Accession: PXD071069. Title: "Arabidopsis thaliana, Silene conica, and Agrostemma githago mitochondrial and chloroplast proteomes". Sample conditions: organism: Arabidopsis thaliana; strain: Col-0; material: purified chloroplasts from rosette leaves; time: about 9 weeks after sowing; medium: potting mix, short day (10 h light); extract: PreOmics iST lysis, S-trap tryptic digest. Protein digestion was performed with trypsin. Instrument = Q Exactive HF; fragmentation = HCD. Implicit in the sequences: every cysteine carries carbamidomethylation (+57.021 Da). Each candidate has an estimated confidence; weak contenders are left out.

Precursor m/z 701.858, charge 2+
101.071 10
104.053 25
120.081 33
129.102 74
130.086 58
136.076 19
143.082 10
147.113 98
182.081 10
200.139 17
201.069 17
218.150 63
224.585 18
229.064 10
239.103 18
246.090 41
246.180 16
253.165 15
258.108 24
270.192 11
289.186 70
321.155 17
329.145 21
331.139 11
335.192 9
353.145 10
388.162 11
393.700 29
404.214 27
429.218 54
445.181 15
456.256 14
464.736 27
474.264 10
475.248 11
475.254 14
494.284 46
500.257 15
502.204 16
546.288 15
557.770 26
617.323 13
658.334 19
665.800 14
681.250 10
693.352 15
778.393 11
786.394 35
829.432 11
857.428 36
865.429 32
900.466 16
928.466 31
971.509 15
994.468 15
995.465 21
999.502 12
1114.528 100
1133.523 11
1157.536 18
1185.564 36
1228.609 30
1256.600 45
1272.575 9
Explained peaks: y1+ +K at 147.11 | y2+ +A at 218.15 | y3+ +A at 289.19 | y4+ +D at 404.21 | y5+ +A at 475.25 | y6+ +A at 546.29 | y7+ +A at 617.32 | y12+ at 1133.52 | b2+ +LR at 270.19 | b4+ +GE at 456.26 | b6+ +AM at 658.33 | b7+ +Q at 786.39 | b7++ at 393.70 | b8+ +A at 857.43 | b8++ at 429.22 | b9+ +A at 928.47 | b9++ at 464.74 | b10+ +A at 999.50 | b10++ at 500.26 | b11+ +D at 1114.53 | b11++ at 557.77 | b12+ +A at 1185.56 | b13+ +A at 1256.60 | y1-H2O+ at 129.10 | y1-NH3+ at 130.09 | y2-H2O+ at 200.14 | b2-NH3+ at 253.17 | a8+ at 829.43 | a9+ at 900.47 | a10+ at 971.51 | a13+ at 1228.61 | internal AA at 143.08 | internal GEA at 258.11 | internal AAAD at 329.15 | imm(Q) at 101.07 | imm(M) at 104.05
Top hit: LRGEAMQAAADAAK, 99%
Modifications: none
Elemental formula: C57H99N19O20S
Monoisotopic mass: 1401.7034 Da
Intensity explained: 70%
Bond coverage: 10 of 13
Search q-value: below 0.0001